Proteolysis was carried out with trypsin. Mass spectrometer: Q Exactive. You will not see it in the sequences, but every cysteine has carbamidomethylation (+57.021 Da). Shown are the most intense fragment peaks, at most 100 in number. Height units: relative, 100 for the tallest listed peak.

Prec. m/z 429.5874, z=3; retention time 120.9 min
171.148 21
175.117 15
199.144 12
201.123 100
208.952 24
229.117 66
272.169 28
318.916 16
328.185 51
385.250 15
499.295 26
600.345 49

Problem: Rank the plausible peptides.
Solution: DLVVFLTNLPR (near certain, 99%)

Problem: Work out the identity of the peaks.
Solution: internal VV-CO 171.148 | y(1) 175.117 | internal VV 199.144 | a(2) 201.123 | b(2) 229.117 | y(2) 272.169 | b(3) 328.185 | y(3) 385.250 | y(4) 499.295 | y(5) 600.345

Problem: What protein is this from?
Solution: CBS domain-containing protein (NITMOv2_1775, A0A0K2GB69, Nitrospira moscoviensis), residues 119 to 129; the same sequence is also encoded elsewhere (other genes: 2).